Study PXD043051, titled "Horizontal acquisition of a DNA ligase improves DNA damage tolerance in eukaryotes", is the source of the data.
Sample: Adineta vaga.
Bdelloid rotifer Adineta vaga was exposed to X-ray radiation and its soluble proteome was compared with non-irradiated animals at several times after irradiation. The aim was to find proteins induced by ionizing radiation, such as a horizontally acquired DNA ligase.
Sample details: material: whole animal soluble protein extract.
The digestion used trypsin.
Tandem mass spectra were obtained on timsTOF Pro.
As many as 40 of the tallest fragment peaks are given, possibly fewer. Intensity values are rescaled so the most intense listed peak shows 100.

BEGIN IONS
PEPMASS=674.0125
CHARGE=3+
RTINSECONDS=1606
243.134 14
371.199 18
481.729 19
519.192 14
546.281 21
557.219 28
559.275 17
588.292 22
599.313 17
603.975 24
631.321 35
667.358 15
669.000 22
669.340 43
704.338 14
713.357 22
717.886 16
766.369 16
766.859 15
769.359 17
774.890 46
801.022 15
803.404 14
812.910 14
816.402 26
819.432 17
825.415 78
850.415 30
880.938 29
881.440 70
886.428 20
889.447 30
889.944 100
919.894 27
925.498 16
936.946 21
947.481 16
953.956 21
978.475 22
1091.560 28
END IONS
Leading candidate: LEQTDTQLLQHNESHVK
Posterior probability: 0.99
Runners-up: -
Elemental formula: C85H138N26O31; Calculated mass: 2019.0021 Da; Precursor mass error: +6.7 ppm; Explained intensity: 35%; Backbone bonds with an ion: 8 of 16
Annotated peaks:
b2	243.134
y9(2+)	546.281
y5	599.313
y6	713.357
y13(2+)	774.890
y14-H2O(2+)	816.402
y14(2+)	825.415
y7	850.415
y15-NH3(2+)	880.938
y15(2+)	889.447
y8	978.475
y9	1091.560